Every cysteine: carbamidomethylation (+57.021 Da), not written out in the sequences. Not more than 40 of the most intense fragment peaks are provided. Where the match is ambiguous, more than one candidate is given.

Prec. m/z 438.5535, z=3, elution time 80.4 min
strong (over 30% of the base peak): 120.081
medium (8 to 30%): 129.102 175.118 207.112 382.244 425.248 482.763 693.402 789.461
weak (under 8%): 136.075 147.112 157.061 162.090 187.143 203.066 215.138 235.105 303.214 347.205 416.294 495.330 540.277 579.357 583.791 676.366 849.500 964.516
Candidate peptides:
1) FSDN[Deamidated]GVNYIKR 99%
Modifications: deamidation on N4
Chemical formula: C58H88N16O19
Calculated mass: 1312.6412 Da
Mass error: -1.9 ppm
Matched intensity: 80%
Cleavages seen: 9 of 10
Source protein: Membrane protein insertase YidC (yidC, P0A140)
Taxon: Pseudomonas putida
Fragment assignments: immonium F at 120.081, immonium Y at 136.075, y1 at 175.118, internal SD at 203.066, a2 at 207.112, b2 at 235.105, y2 at 303.214, y5^2 at 347.205, y3 at 416.294, y7^2 at 425.248, y8^2 at 482.763, y9^2 at 540.277, y4 at 579.357, y10^2 at 583.791, y5-17 at 676.366, y5 at 693.402, y7 at 849.500, y8 at 964.516

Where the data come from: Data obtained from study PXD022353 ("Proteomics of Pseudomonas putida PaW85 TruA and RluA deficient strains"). The sample was sourced from Pseudomonas putida KT2440. Sample details: strain: PaW85 (KT2440 isogenic); material: whole cells; genotype: truA deletion; medium: M9 glucose + casamino acids; time: mid-log phase. Protein digestion was performed with trypsin. Spectra were acquired on LTQ Orbitrap XL.